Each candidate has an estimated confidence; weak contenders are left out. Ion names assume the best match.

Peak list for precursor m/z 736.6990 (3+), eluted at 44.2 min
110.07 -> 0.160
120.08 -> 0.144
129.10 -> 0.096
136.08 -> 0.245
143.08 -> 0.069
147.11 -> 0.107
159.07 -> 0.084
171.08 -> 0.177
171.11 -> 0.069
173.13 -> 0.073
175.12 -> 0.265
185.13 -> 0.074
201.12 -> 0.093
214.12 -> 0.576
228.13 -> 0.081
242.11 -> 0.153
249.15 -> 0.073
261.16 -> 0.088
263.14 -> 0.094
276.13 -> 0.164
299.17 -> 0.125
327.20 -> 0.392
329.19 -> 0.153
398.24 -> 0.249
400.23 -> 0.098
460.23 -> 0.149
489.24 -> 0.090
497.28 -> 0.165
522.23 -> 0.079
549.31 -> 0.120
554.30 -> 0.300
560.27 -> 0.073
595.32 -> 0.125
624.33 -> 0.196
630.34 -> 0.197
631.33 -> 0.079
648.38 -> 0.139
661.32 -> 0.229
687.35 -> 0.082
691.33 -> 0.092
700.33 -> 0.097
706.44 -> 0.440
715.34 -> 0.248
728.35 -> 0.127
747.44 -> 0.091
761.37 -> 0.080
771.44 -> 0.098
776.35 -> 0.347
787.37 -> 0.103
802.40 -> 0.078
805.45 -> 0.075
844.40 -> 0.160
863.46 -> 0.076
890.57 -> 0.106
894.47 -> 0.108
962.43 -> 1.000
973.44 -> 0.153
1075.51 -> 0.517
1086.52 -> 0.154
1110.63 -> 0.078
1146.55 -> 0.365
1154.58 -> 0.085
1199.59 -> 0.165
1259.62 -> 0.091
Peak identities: 147.11 is y1 +K | 549.31 is y5 | 648.38 is y6 +V | 747.44 is y7 +V | 159.07 is b2 +TG | 129.10 is y1-H2O | 242.11 is b3-H2O | 110.07 is immonium H | 120.08 is immonium F
Top candidate: TGTLQSHFC[+57.0215]NSDLVVTGMIK
Est. probability: 90%
Mass error: +1.7 ppm
Protein match: Procollagen C-endopeptidase enhancer (PCOLCE, A0AAA9S0R0)
Position in protein: 360-379

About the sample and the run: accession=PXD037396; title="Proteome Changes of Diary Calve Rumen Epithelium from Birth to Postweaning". Species: Bos taurus. Conditions of this sample: strain: Holstein; material: rumen epithelium. Peptides were produced with trypsin as the protease. MS instrument: Q Exactive HF | fragmentation: HCD.